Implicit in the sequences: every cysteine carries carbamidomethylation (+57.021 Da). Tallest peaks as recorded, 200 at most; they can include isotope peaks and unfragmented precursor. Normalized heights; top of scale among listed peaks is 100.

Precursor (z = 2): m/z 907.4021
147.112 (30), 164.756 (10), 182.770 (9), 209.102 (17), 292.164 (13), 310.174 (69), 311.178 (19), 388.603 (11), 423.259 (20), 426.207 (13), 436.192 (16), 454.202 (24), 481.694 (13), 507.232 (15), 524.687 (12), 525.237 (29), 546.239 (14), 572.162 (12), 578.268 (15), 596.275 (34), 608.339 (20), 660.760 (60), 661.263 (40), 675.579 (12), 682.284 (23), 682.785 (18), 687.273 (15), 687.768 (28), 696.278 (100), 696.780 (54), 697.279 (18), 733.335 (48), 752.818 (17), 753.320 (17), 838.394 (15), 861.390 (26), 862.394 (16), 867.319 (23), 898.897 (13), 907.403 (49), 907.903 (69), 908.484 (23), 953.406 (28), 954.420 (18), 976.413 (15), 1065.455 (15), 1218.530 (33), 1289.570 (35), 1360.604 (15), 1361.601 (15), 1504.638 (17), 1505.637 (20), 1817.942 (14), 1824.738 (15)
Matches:
1. GTASHAAHQN[+0.9840]DDNALYK | almost certain
Modified residues: deamidation on N10
Molecular formula: C75H112N24O29
Calculated mass: 1812.8027 Da
Error: -7.2 ppm
Matched intensity: 82%
Backbone bonds with an ion: 11 of 16
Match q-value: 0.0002
Source protein: Peptidase family M20 (Fjoh_3428, A5FEC0)
Fragment assignments:
147.112  y1
310.174  y2
423.259  y3
608.339  y5
838.394  y7
953.406  y8
1218.530  y10
1289.570  y11
1360.604  y12
454.202  b5
525.237  b6
596.275  b7
733.335  b8
861.390  b9
976.413  b10
660.760  b13^2
696.278  b14^2
1504.638  b15
752.818  b15^2
292.164  y2-H2O
436.192  b5-H2O
507.232  b6-H2O
578.268  b7-H2O
687.273  b14-H2O^2
687.768  b14-NH3^2
426.207  a5
898.897  parent-NH3^2
907.403  parent^2
209.102  int. HA
311.178  y2 M+1
661.263  b13^2 M+1
696.780  b14^2 M+1
697.279  b14^2 M+2
753.320  b15^2 M+1
862.394  b9 M+1
907.903  parent^2 M+1
1361.601  y12 M+1
1505.637  b15 M+1

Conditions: The biological source of the sample is Flavobacterium johnsoniae UW101. Sample conditions: strain: UW101; material: soluble fraction; extract: SDS-PAGE gel bands, trypsin digest. The protease here was trypsin. The experiment used Orbitrap Fusion Lumos as its mass spectrometer.